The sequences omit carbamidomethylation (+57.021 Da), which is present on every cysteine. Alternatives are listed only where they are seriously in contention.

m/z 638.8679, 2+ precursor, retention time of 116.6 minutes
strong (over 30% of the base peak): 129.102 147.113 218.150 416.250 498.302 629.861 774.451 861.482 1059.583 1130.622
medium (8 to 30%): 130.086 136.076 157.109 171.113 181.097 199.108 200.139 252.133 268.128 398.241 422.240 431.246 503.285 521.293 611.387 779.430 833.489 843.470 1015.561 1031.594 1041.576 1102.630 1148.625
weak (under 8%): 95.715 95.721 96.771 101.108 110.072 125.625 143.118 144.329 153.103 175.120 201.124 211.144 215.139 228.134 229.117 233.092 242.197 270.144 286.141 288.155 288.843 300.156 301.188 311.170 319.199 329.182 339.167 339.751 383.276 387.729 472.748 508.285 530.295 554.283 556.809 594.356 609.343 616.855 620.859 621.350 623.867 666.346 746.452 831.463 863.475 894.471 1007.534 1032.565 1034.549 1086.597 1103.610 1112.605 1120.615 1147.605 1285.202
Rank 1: RILDIGYDIAK - toss-up, 45% or RILIDGYDIAK - long shot, 20% or RILIDYGDIAK - long shot, 10%
Two adjacent residues could be the other way round.
Measured neutral mass: 1275.721 Da
What each peak is for the first candidate:
- 218.15: y2
- 498.30: b4
- 147.11: y1
- 629.86: precursor-18^2+
- 129.10: y1-18
- 1130.62: b10
- 1059.58: b9
- 130.09: y1-17
- 779.43: y7
- 611.39: b5
- 136.08: Imm-Y
- 200.14: y2-18
- 1041.58: b9-18
- 1102.63: a10
- 1031.59: a9
- 521.29: b9-18^2+
- 171.11: internal-IG
- 383.28: b3
- 666.35: y6
- 530.30: b9^2+
- 1007.53: y9
- 1120.62: y10
- 201.12: y2-17
- 286.14: internal-DIG
- 1112.61: b10-18
- 300.16: internal-DIA
- 594.36: b5-17
- 556.81: b10-18^2+
- 143.12: internal-IG-28
- 229.12: internal-LD
- 101.11: Imm-K
- 242.20: a2

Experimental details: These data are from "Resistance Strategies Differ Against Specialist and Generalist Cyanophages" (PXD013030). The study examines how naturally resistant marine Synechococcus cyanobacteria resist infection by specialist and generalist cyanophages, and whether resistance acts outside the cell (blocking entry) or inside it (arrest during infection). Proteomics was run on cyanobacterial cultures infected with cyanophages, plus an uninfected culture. Experimental condition: organism: Synechococcus; treatment: cyanophage infection. Peptides were generated by digestion with trypsin. Which instrument and fragmentation? Q Exactive and HCD.